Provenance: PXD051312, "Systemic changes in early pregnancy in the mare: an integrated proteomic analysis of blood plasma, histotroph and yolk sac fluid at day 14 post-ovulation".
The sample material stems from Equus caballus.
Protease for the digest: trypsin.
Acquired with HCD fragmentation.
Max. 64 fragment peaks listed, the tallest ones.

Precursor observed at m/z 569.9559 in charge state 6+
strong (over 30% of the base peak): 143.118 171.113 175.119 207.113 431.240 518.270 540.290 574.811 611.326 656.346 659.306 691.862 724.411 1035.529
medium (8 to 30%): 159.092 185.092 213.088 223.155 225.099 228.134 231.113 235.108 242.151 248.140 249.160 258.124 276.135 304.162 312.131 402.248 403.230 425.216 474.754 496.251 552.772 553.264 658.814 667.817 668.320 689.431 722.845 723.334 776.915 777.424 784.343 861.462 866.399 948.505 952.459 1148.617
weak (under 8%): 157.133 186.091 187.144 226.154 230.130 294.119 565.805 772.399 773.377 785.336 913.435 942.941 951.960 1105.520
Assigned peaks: 143.118 = int. GL-CO | 159.092 = W immonium | 171.113 = int. GL | 175.119 = y1 | 185.092 = int. DP-CO | 207.113 = int. AY-CO | 213.088 = int. DP | 225.099 = int. SH | 228.134 = int. GLG | 235.108 = int. AY | 242.151 = int. GLA | 248.140 = a2 | 258.124 = b2-H2O | 276.135 = b2 | 294.119 = int. SSH-H2O | 304.162 = y2 | 312.131 = int. SSH | 403.230 = y3 | 425.216 = int. LSSH | 431.240 = y7^2 | 474.754 = y8^2 | 518.270 = y9^2 | 540.290 = y4 | 552.772 = b8-H2O^2 | 553.264 = b8-NH3^2 | 565.805 = y10-H2O^2 | 574.811 = y10^2 | 611.326 = y5 | 656.346 = y11^2 | 658.814 = b10-H2O^2 | 659.306 = b10-NH3^2 | 667.817 = b10^2 | 668.320 = b10^2 isotope | 691.862 = y12^2 | 722.845 = b11-H2O^2 | 723.334 = b11-NH3^2 | 724.411 = y6 | 776.915 = y14^2 | 861.462 = y7 | 866.399 = b14-H2O^2 | 948.505 = y8 | 1035.529 = y9 | 1105.520 = b8-NH3 | 1148.617 = y10
Putative IDs:
1. QFFKNWRDPDQTEGLGLAYLSSHIAHVER (secure)
Calculated monoisotopic mass: 3413.6905 Da
Precursor error: +0.4 ppm
Intensity explained: 84%
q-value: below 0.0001
Taxon: Equus caballus
Precursor neutral mass: 3413.692 Da